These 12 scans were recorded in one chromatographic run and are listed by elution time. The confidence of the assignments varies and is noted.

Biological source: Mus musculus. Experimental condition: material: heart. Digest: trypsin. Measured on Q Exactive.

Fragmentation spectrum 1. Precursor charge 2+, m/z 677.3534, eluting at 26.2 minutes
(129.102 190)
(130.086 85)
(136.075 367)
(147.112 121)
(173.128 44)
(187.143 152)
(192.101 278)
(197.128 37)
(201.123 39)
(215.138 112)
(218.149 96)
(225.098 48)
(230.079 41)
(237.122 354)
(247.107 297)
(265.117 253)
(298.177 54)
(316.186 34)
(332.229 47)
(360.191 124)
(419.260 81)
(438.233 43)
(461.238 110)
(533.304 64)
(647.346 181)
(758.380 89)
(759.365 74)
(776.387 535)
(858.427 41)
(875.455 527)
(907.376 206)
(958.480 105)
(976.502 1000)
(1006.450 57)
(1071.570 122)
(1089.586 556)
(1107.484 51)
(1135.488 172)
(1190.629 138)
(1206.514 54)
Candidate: YTLTVENNSGKK
Probability: 0.99
Other possibilities: n/a
Mass error: -1.0 ppm; Taxon: Mus musculus; Order not fixed by the main ion series: G10-K11
What each peak is:
- 129.102: y1-H2O
- 130.086: y1-NH3
- 136.075: imm Y
- 147.112: y1
- 173.128: internal TV-CO
- 187.143: internal TL-CO
- 197.128: internal TL-H2O
- 201.123: internal TV
- 215.138: internal TL
- 237.122: a2
- 247.107: b2-H2O
- 265.117: b2
- 298.177: internal TLT-H2O
- 316.186: internal TLT
- 332.229: y3
- 360.191: b3-H2O
- 419.260: y4
- 438.233: y8++
- 461.238: b4-H2O
- 533.304: y5
- 647.346: y6
- 758.380: y7-H2O
- 759.365: y7-NH3
- 776.387: y7
- 858.427: y8-NH3
- 875.455: y8
- 976.502: y9
- 1071.570: y10-H2O
- 1089.586: y10
- 1190.629: y11

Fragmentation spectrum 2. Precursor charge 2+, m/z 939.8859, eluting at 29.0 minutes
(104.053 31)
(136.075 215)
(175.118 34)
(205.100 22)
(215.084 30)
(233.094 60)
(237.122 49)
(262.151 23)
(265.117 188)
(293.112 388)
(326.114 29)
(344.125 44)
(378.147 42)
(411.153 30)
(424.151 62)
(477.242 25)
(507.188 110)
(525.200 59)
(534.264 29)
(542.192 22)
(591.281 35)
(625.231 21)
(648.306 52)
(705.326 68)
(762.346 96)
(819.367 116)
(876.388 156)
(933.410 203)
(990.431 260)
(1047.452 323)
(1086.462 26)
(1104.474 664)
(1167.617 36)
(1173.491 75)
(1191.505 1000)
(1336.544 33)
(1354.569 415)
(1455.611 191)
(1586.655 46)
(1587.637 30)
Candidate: YEMTYSGGGGGGGGGGGGGTSR
Probability: 0.99
Other possibilities: n/a
Mass error: -1.4 ppm; Taxon: Mus musculus; Order not fixed by the main ion series: Y1-E2, G18-T20
What each peak is:
- 104.053: imm M
- 136.075: imm Y
- 175.118: y1
- 205.100: internal MT-CO
- 215.084: internal MT-H2O
- 233.094: internal MT
- 262.151: y2
- 265.117: a2
- 293.112: b2
- 424.151: b3
- 477.242: y5
- 507.188: b4-H2O
- 525.200: b4
- 534.264: y6
- 591.281: y7
- 648.306: y8
- 705.326: y9
- 762.346: y10
- 819.367: y11
- 876.388: y12
- 933.410: y13
- 990.431: y14
- 1047.452: y15
- 1086.462: y16-H2O
- 1104.474: y16
- 1173.491: y17-H2O
- 1191.505: y17
- 1354.569: y18
- 1455.611: y19
- 1586.655: y20

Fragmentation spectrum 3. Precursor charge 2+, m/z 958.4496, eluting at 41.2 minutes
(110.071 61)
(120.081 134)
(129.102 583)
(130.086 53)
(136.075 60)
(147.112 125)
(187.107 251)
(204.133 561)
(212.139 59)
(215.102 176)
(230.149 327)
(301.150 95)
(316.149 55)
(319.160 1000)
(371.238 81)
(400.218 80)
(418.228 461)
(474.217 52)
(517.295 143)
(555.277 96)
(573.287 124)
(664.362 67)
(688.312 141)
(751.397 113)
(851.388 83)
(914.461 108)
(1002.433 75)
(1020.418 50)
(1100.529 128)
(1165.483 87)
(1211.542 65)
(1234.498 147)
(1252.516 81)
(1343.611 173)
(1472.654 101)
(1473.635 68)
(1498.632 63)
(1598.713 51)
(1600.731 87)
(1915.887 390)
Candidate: DVTKEDQGEYSFVVDGK
Probability: 0.99
Other possibilities: n/a
Mass error: -0.0 ppm; Taxon: Mus musculus; Order not fixed by the main ion series: D1-V2, G8-E9
What each peak is:
- 120.081: imm F
- 129.102: y1-H2O
- 130.086: y1-NH3
- 136.075: imm Y
- 147.112: y1
- 187.107: a2
- 204.133: y2
- 212.139: internal TK-H2O
- 215.102: b2
- 230.149: internal TK
- 301.150: y3-H2O
- 316.149: b3
- 319.160: y3
- 400.218: y4-H2O
- 418.228: y4
- 474.217: internal TKED
- 517.295: y5
- 555.277: b5-H2O
- 573.287: b5
- 664.362: y6
- 688.312: b6
- 751.397: y7
- 914.461: y8
- 1002.433: b9
- 1100.529: y10
- 1165.483: b10
- 1211.542: y11-NH3
- 1252.516: b11
- 1343.611: y12
- 1472.654: y13
- 1600.731: y14
- 1915.887: parent

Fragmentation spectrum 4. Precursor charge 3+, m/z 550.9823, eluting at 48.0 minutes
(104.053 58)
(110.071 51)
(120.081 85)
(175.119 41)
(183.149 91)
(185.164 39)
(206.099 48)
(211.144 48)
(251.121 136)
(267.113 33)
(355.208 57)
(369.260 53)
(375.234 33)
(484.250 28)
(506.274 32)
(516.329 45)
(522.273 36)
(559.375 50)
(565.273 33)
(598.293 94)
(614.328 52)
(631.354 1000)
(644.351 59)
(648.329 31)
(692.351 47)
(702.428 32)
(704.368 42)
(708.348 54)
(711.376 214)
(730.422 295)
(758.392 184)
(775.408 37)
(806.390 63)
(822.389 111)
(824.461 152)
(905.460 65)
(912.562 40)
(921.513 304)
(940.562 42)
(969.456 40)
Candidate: RLVFDVPLLNEHAK
Probability: 0.99
Other possibilities: n/a
Mass error: -0.2 ppm; Taxon: Mus musculus; Order not fixed by the main ion series: R1-V3, H12-K14
What each peak is:
- 110.071: imm H
- 120.081: imm F
- 183.149: internal PL-CO
- 211.144: internal PL
- 355.208: y3
- 369.260: b3
- 484.250: y4
- 516.329: b4
- 598.293: y5
- 614.328: b5-NH3
- 631.354: b5
- 702.428: a6
- 704.368: internal PLLNEH
- 711.376: y6
- 730.422: b6
- 824.461: y7
- 912.562: a8
- 921.513: y8
- 940.562: b8
Likely also present: MFNWM(ox)VTR, charge 2, m/z 550.75; its peaks: y1 175.119, y3 375.234, y4 522.273, y5 708.348, y6 822.389, y7 969.456

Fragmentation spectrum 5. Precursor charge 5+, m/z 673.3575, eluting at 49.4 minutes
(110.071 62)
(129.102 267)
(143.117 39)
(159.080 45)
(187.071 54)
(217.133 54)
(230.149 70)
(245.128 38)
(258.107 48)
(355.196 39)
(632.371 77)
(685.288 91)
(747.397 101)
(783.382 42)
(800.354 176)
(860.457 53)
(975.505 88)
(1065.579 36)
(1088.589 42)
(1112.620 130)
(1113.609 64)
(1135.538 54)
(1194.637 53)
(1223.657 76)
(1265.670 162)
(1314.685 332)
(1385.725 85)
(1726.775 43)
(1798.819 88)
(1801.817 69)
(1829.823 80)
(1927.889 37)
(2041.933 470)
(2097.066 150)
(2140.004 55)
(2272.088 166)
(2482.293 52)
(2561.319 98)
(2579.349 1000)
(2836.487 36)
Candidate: VGLGEAASVPGTVKPEDKLEAPELDLDSELRK
Probability: 0.90
Other possibilities: n/a
Mass error: -3.1 ppm; Taxon: Mus musculus; Order not fixed by the main ion series: V1-A6, A7-V9, G11-K14, P15-E20, P22-E23, D25-L26, S28-K32
What each peak is:
- 129.102: a2
- 187.071: internal GE
- 258.107: internal GEA
- 355.196: internal KPE
- 632.371: y5
- 747.397: y6
- 860.457: y23+++
- 975.505: y8
- 1088.589: y9
- 1194.637: b24++
- 1314.685: y11
- 1385.725: y12
- 2097.066: y18
- 2482.293: y22
- 2561.319: y23-H2O
- 2579.349: y23
- 2836.487: y26

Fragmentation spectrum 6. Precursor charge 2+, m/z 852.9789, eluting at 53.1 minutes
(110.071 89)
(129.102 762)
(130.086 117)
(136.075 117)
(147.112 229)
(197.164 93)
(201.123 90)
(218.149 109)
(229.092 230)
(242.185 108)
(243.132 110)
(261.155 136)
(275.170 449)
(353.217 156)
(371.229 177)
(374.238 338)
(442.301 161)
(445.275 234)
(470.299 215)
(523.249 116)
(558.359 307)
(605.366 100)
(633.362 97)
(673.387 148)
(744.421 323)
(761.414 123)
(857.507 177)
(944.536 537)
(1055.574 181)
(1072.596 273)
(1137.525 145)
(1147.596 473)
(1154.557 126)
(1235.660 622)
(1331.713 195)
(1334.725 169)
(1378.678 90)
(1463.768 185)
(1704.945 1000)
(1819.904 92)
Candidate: KLEVYQSIADLAVGAK
Probability: 0.99
Other possibilities: n/a
Mass error: -1.5 ppm; Taxon: Mus musculus; Order not fixed by the main ion series: K1-L2
What each peak is:
- 129.102: y1-H2O
- 130.086: y1-NH3
- 136.075: imm Y
- 147.112: y1
- 201.123: y2-NH3
- 218.149: y2
- 242.185: b2
- 243.132: internal LE
- 275.170: y3
- 353.217: b3-H2O
- 371.229: b3
- 374.238: y4
- 442.301: a4
- 445.275: y5
- 470.299: b4
- 558.359: y6
- 605.366: a5
- 633.362: b5
- 673.387: y7
- 744.421: y8
- 761.414: b6
- 857.507: y9
- 944.536: y10
- 1055.574: y11-NH3
- 1072.596: y11
- 1147.596: b10
- 1235.660: y12
- 1331.713: b12
- 1334.725: y13
- 1463.768: y14
- 1704.945: parent

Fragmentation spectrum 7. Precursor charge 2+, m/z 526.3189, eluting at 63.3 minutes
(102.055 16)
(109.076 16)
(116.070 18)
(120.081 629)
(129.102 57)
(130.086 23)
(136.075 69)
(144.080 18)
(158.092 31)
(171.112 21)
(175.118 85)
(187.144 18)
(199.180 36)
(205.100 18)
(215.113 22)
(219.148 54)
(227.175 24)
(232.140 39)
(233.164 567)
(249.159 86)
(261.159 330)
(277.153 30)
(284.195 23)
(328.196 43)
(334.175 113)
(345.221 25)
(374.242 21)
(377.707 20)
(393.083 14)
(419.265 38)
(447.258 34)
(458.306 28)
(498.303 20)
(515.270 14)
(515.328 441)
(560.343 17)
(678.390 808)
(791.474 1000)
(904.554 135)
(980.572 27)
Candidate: FLLYGLLGR
Probability: 0.99
Other possibilities: n/a
Mass error: +0.6 ppm; Order not fixed by the main ion series: none
What each peak is:
- 120.081: imm F
- 136.075: imm Y
- 158.092: y1-NH3
- 171.112: internal GL
- 175.118: y1
- 199.180: internal LL-CO
- 215.113: y2-NH3
- 227.175: internal LL
- 232.140: y2
- 233.164: a2
- 249.159: internal LY-CO
- 261.159: b2
- 277.153: internal LY
- 284.195: internal GLL
- 328.196: y3-NH3
- 334.175: internal LYG
- 345.221: y3
- 374.242: b3
- 447.258: internal LLYG
- 458.306: y4
- 498.303: y5-NH3
- 515.328: y5
- 678.390: y6
- 791.474: y7
- 904.554: y8

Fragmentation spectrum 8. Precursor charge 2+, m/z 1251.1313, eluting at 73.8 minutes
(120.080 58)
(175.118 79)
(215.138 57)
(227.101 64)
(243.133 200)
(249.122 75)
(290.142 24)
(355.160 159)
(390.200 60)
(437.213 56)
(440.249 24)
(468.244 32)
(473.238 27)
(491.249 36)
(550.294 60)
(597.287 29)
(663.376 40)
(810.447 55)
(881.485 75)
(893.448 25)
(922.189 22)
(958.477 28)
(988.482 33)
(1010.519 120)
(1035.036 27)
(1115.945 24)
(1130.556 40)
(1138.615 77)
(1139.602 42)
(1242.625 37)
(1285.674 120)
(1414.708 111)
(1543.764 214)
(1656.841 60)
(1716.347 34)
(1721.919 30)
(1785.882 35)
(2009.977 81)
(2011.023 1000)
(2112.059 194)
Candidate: IEFTPEQIEEFKEAFLLFDR
Probability: 0.98
Other possibilities: n/a
Mass error: -1.8 ppm; Taxon: Mus musculus; Order not fixed by the main ion series: I1-E2, P5-Q7
What each peak is:
- 120.080: imm F
- 175.118: y1
- 215.138: a2
- 227.101: internal PE
- 243.133: b2
- 249.122: internal FT
- 290.142: y2
- 355.160: internal PEQ
- 390.200: b3
- 437.213: y3
- 468.244: internal PEQI
- 473.238: b4-H2O
- 491.249: b4
- 550.294: y4
- 597.287: internal PEQIE
- 663.376: y5
- 810.447: y6
- 881.485: y7
- 958.477: b8
- 1010.519: y8
- 1138.615: y9
- 1242.625: parent-NH3++
- 1285.674: y10
- 1414.708: y11
- 1543.764: y12
- 1656.841: y13
- 2011.023: y16
- 2112.059: y17

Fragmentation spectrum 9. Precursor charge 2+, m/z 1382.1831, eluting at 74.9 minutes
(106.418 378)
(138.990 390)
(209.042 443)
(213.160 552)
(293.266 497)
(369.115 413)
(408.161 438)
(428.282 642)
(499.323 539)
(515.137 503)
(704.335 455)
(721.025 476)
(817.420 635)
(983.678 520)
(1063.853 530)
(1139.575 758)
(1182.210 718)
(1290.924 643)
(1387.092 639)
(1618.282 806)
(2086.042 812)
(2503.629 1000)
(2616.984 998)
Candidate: IVENLQSFNEITAM(ox)TGDGVNDAPALK
Probability: 0.60
Other possibilities: n/a
What each peak is:
- 213.160: b2
- 428.282: y4
- 499.323: y5
- 1139.575: y12-H2O

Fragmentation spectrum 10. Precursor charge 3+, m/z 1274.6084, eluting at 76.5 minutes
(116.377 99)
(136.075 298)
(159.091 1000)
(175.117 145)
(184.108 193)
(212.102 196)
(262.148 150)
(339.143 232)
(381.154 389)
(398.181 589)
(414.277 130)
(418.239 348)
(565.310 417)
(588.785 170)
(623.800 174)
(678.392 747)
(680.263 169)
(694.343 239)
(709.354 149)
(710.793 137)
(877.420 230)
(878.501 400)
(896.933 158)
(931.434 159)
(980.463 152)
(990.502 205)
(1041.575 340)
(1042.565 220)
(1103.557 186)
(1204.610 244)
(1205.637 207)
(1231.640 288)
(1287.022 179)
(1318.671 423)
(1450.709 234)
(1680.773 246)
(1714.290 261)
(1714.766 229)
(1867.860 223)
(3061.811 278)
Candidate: NPWPNVDAHSGVLLQYYGMTEMNYYTVLFGVSR
Probability: 0.90
Other possibilities: n/a
Mass error: +0.4 ppm; Taxon: Mus musculus; Order not fixed by the main ion series: N1-P2, P4-L13, L14-Y17, G18-M22, T26-V27, G30-V31
What each peak is:
- 136.075: imm Y
- 159.091: imm W
- 175.117: y1
- 184.108: a2
- 212.102: b2
- 262.148: y2
- 381.154: b3-NH3
- 398.181: b3
- 418.239: y4
- 565.310: y5
- 678.392: y6
- 694.343: b13++
- 878.501: y8
- 896.933: y15-H2O++
- 1041.575: y9
- 1204.610: y10
- 1318.671: y11
- 1867.860: y16

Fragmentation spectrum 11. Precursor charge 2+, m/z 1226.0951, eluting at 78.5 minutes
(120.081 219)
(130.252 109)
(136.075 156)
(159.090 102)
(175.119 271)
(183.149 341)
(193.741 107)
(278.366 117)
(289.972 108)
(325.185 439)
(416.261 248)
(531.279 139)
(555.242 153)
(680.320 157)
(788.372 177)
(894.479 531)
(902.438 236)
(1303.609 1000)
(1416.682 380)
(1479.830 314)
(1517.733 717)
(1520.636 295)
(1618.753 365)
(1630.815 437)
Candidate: YDPINSMLTIYMDTLNIFMR
Probability: 0.90
Other possibilities: n/a
Mass error: +3.0 ppm; Taxon: Mus musculus; Order not fixed by the main ion series: Y1-M7, Y11-D13, T14-M19
What each peak is:
- 120.081: imm F
- 136.075: imm Y
- 175.119: y1
- 325.185: internal PIN
- 894.479: y7
- 1303.609: y10
- 1416.682: y11
- 1517.733: y12
- 1630.815: y13

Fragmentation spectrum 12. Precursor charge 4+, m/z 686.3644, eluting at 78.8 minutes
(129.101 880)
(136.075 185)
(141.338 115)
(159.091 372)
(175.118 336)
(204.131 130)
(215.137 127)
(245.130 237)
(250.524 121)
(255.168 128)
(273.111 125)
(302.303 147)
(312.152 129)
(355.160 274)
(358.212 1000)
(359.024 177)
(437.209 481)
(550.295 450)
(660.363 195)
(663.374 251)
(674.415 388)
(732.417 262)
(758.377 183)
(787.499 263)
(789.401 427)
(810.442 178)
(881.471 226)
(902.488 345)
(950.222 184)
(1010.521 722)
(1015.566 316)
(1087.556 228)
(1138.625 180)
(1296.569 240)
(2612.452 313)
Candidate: IKIEFTPEQIEEFKEAFLLFDR
Probability: 0.90
Other possibilities: n/a
Mass error: -1.1 ppm; Taxon: Mus musculus; Order not fixed by the main ion series: I1-T6, P7-F13, F20-D21
What each peak is:
- 175.118: y1
- 273.111: y2-NH3
- 355.160: internal PEQ
- 437.209: y3
- 550.295: y4
- 663.374: y5
- 732.417: b6
- 810.442: y6
- 881.471: y7
- 1010.521: y8
- 1138.625: y9